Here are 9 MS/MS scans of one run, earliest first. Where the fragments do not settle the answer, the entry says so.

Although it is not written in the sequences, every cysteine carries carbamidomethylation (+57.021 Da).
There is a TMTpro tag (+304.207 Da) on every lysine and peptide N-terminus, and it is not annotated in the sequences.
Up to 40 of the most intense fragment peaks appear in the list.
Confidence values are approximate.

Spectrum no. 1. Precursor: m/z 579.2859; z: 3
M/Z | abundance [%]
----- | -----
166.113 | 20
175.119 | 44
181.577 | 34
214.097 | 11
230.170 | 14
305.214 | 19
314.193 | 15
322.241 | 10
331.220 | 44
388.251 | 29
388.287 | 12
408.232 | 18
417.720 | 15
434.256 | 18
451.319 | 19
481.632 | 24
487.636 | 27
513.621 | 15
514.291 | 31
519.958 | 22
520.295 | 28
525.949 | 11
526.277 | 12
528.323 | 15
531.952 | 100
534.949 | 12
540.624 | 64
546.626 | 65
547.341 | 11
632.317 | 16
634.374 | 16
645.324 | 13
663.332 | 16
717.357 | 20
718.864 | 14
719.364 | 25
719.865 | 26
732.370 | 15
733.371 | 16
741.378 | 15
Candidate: ELSTS(+79.97)GPPHDRR (prob. 0.65); else ELST(+79.97)SGPPHDRR (prob. 0.25); else ELS(+79.97)TSGPPHDRR (prob. 0.10)
Marked peaks, assuming the first: 166.113: y2++, 175.119: y1, 305.214: cleaved tag, 314.193: y2-NH3, 331.220: y2, 417.720: y7++, 434.256: b1, 546.626: precursor-H3PO4+++, 547.341: b2, 634.374: b3, 663.332: y5-NH3

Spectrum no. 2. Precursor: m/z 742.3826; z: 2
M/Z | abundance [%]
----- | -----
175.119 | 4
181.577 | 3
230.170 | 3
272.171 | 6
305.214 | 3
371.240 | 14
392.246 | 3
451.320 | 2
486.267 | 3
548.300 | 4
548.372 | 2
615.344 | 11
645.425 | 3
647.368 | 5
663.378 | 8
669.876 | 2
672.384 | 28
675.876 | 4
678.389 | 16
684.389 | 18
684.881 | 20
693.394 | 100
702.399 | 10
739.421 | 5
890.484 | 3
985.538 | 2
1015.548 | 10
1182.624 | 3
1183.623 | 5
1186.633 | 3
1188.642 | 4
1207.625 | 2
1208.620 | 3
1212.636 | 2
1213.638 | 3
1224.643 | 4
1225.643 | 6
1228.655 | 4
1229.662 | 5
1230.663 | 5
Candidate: SS(+79.97)SVPRDVPR (prob. 0.50); else SSS(+79.97)VPRDVPR (prob. 0.45)
Marked peaks, assuming the first: 175.119: y1, 272.171: y2, 305.214: cleaved tag, 371.240: y3, 392.246: b1, 486.267: y4, 548.300: b3-H3PO4, 647.368: b4-H3PO4, 693.394: precursor-H3PO4++, 739.421: y6, 1015.548: b7-H3PO4

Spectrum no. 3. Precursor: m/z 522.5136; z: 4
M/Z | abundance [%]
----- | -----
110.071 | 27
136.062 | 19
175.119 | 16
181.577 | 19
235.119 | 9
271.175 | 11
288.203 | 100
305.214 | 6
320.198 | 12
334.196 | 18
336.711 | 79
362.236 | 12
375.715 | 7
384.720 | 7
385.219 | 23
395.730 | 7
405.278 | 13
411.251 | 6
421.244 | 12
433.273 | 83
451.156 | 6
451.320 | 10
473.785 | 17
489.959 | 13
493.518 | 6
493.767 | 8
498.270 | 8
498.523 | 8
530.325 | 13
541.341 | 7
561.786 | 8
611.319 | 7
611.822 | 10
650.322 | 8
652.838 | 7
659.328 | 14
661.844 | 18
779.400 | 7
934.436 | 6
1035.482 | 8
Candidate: GAPHTVS(+79.97)HEDIRDLR (prob. 0.99)
PTMs: phosphorylation on S7
Matched intensity: 71%
Residues whose order the peaks leave open: V6-D10, I11-D13
Marked peaks: 110.071: immonium H, 175.119: y1, 235.119: internal-PH, 271.175: y2-NH3, 288.203: y2, 305.214: cleaved tag, 334.196: b4++, 336.711: y5++, 362.236: b1, 375.715: b5-H2O++, 384.720: b5++, 385.219: y3-H2O, 405.278: a2, 433.273: b2, 530.325: b3, 561.786: y9-H3PO4++, 611.319: y10-H3PO4++, 611.822: y10-H3PO4++ M+1, 659.328: b10-H3PO4++, 661.844: y11-H3PO4++

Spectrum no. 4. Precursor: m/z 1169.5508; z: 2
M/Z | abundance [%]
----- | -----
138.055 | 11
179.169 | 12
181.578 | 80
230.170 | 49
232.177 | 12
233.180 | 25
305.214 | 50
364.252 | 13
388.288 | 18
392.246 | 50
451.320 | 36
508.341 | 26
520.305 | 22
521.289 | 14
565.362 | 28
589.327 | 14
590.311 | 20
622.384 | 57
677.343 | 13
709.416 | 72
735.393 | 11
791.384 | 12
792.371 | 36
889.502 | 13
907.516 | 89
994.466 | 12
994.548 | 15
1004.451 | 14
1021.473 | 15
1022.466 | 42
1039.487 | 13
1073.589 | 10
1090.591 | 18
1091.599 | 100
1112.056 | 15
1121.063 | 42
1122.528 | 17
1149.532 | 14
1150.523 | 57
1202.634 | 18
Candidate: SQSS(+79.97)DTEQPSPTSGGGK (prob. 0.50); else SQS(+79.97)SDTEQPSPTSGGGK (prob. 0.30); else SQSSDT(+79.97)EQPSPTSGGGK (prob. 0.15)
Marked peaks, assuming the first: 305.214: cleaved tag, 364.252: a1, 392.246: b1, 451.320: y1, 508.341: y2, 520.305: b2, 565.362: y3, 589.327: b3-H2O, 590.311: b3-NH3, 622.384: y4, 709.416: y5, 791.384: b5-H3PO4, 889.502: y7-H2O, 907.516: y7, 994.548: y8, 1021.473: b7-H3PO4, 1073.589: y9-H2O, 1091.599: y9, 1149.532: b8-H3PO4, 1202.634: y10-NH3

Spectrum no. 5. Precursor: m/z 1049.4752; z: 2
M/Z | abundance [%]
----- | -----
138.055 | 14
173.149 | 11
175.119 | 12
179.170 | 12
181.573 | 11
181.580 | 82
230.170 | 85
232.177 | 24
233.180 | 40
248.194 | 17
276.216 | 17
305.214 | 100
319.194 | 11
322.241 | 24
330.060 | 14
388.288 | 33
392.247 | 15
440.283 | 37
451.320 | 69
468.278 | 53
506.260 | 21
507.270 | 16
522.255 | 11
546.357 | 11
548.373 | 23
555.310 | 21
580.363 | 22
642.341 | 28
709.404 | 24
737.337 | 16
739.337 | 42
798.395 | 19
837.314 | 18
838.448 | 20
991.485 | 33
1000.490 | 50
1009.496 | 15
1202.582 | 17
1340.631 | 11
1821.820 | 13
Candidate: YSSS(+79.97)SGGSYEEEK (prob. 0.50); else YSSSS(+79.97)GGSYEEEK (prob. 0.45)
Marked peaks, assuming the first: 305.214: cleaved tag, 440.283: a1, 451.320: y1, 468.278: b1, 555.310: b2, 580.363: y2, 642.341: b3, 709.404: y3, 798.395: b5-H3PO4, 838.448: y4, 1000.490: precursor-H3PO4++, 1202.582: y8

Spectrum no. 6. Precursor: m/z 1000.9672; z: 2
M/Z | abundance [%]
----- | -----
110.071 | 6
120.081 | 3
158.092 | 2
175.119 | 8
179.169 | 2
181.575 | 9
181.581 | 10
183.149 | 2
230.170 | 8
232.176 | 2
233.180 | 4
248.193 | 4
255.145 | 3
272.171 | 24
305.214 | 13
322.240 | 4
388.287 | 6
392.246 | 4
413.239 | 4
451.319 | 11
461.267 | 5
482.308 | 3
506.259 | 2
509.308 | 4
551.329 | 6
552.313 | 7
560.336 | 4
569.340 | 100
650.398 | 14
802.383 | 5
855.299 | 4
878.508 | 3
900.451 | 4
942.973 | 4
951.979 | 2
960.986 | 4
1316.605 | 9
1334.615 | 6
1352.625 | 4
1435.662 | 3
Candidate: SS(+79.97)VGWDATEDPPLSR (prob. 0.70); else SSVGWDAT(+79.97)EDPPLSR (prob. 0.15)
Marked peaks, assuming the first: 158.092: y1-NH3, 175.119: y1, 305.214: cleaved tag, 392.246: b1, 461.267: b2-H3PO4, 551.329: y5-H2O, 552.313: y5-NH3, 560.336: b3-H3PO4, 569.340: y5, 951.979: precursor-H3PO4++, 1334.615: b10-H3PO4

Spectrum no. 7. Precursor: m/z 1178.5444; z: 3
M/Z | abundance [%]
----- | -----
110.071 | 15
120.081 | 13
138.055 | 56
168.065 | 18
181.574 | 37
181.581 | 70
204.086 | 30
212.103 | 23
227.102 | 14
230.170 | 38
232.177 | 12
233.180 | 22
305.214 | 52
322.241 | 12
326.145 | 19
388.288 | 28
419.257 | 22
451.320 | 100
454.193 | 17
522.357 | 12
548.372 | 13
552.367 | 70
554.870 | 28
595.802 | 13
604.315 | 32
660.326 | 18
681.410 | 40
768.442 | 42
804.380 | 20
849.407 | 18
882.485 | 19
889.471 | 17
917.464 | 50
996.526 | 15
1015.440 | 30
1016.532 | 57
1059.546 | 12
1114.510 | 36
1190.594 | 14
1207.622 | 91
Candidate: NGS(+79.97)DSGLVGSGSSISDLES(+79.97)LPNNNSETK (prob. 0.10); else NGS(+79.97)DSGLVGSGS(+79.97)SISDLESLPNNNSETK (prob. 0.10); else NGS(+79.97)DSGLVGSGSS(+79.97)ISDLESLPNNNSETK (prob. 0.10); else NGSDS(+79.97)GLVGSGSSISDLES(+79.97)LPNNNSETK (prob. 0.10)
Marked peaks, assuming the first: 212.103: internal-PN, 305.214: cleaved tag, 326.145: internal-PNN, 419.257: b1, 451.320: y1, 552.367: y2, 595.802: y8-NH3++, 604.315: y8++, 660.326: b4-H3PO4, 681.410: y3, 768.442: y4, 804.380: b6-H3PO4, 882.485: y5, 917.464: b7-H3PO4, 996.526: y6, 1015.440: b7, 1016.532: b8-H3PO4, 1114.510: b8, 1190.594: y8-NH3, 1207.622: y8

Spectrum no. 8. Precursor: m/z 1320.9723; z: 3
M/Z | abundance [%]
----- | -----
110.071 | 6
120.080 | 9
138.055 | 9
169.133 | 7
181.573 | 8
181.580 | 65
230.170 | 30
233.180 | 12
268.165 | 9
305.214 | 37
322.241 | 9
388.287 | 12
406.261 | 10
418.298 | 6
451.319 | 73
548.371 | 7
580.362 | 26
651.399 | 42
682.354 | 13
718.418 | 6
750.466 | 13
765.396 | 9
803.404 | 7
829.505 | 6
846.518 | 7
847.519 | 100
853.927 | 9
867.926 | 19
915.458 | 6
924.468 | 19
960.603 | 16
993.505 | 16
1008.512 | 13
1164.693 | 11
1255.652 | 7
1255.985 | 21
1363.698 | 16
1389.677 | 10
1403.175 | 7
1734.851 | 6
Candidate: TTEELDRVDQNELVSAS(+79.97)ES(+79.97)QTGFLPVAEK (prob. 0.45); else TTEELDRVDQNELVSAS(+79.97)ESQT(+79.97)GFLPVAEK (prob. 0.25); else TTEELDRVDQNELVSASES(+79.97)QT(+79.97)GFLPVAEK (prob. 0.20)
Marked peaks, assuming the first: 120.080: immonium F, 268.165: internal-PVA, 305.214: cleaved tag, 406.261: b1, 451.319: y1, 580.362: y2, 651.399: y3, 682.354: b9++, 750.466: y4, 765.396: b4, 803.404: b11++, 829.505: y5-H2O, 847.519: y5, 867.926: b12++, 915.458: b13-H2O++, 924.468: b13++, 960.603: y6, 993.505: b6, 1008.512: b15-H2O++, 1164.693: y8, 1363.698: b9, 1734.851: b12

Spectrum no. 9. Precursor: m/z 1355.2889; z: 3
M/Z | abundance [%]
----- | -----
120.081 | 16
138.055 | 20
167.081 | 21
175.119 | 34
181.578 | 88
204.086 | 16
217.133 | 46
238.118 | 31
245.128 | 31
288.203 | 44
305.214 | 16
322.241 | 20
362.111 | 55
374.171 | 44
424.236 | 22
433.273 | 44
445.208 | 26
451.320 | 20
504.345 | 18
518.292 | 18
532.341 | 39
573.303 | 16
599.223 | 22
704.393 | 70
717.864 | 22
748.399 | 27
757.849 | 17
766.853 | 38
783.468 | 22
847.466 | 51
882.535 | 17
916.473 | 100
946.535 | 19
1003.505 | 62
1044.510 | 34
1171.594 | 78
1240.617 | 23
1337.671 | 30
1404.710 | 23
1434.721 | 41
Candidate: QVM(+15.99)S(+79.97)VVQDEESGLPFEAGVEPPS(+79.97)PASPDSVTELR (prob. 0.90)
PTMs: oxidation on M3, phosphorylation on S4 and phosphorylation on S23
Matched intensity: 76%
Residues whose order the peaks leave open: M3-V6, Q7-E20, P21-S23, P24-A25, P27-D28, S29-V30, T31-E32
Marked peaks: 120.081: immonium F, 175.119: y1, 217.133: internal-PF-CO, 245.128: internal-PF, 288.203: y2, 305.214: cleaved tag, 362.111: internal-PPS(+79.97), 374.171: internal-PFE, 433.273: b1, 445.208: internal-PFEA, 504.345: a2, 518.292: y4, 532.341: b2, 704.393: y6, 717.864: y14-H3PO4++, 748.399: b4-H3PO4, 757.849: y14-H2O++, 766.853: y14++, 847.466: b5-H3PO4, 916.473: y8, 946.535: b6-H3PO4, 1003.505: y9, 1044.510: b6, 1171.594: y11, 1240.617: y12-H3PO4, 1337.671: y13-H3PO4, 1434.721: y14-H3PO4

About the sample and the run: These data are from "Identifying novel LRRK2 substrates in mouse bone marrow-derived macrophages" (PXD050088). The sample comes from Mus musculus. The study asks how the Parkinson's disease-linked LRRK2 G2019S variant, and a kinase-dead D1994A mutant, change LRRK2 substrate phosphorylation in mouse bone marrow-derived macrophages after lysosomal damage. Wild-type and mutant macrophages, untreated or treated with LLOMe, were compared by TMTpro 16-plex proteomics and phosphoproteomics with four replicates per condition. Experimental condition: material: bone marrow-derived macrophages. Digested with trypsin. Instrument: Orbitrap Eclipse, HCD.